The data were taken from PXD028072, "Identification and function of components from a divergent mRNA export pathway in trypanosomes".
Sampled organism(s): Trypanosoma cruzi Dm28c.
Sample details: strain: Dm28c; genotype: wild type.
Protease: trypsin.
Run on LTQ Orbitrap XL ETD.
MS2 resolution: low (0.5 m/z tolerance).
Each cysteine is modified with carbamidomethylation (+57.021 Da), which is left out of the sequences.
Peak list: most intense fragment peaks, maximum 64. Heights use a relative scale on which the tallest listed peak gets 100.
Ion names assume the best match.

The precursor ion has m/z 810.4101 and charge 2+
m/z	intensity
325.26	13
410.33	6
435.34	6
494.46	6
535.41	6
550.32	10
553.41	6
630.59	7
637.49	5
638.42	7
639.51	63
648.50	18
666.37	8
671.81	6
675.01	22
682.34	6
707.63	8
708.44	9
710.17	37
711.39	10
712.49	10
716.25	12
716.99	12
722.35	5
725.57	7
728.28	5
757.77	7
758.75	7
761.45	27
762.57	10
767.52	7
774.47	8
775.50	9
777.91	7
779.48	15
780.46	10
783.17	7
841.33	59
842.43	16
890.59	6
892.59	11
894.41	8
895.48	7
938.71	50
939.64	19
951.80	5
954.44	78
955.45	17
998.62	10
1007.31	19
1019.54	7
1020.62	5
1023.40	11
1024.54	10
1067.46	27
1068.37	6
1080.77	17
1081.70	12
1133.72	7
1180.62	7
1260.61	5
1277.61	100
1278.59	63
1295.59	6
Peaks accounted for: 435.34 [y5], 550.32 [y6 +D], 710.17 [y7 +C], 841.33 [y8 +M], 954.44 [y9 +I], 1067.46 [y10 +I], 1180.62 [y11 +L], 1277.61 [y12 +P], 639.51 [y12 2+], 675.01 [y13 2+ +A], 725.57 [y14 2+ +T], 553.41 [b6], 666.37 [b7 +I], 779.48 [b8 +I], 1260.61 [y12-NH3], 325.26 [b4-H2O], 535.41 [b6-H2O], 648.50 [b7-H2O], 761.45 [b8-H2O], 892.59 [b9-H2O], 638.42 [a7], 762.57 [b8-H2O M+1], 842.43 [y8 M+1], 955.45 [y9 M+1], 1068.37 [y10 M+1], 1278.59 [y12 M+1]
Rank 1: VATAPLIIMCDGGSSK
Chance of being right: 0.99
Alternative assignments: n/a
PTMs: only the fixed ones; Molecular formula: C68H118N18O23S2; Bonds covered: 10 of 15; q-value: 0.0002; Protein: Squalene monooxygenase (TCDM_04105, V5BRL1); Location: 209-224; Order not fixed by the main ion series: V1-A2, G12-K16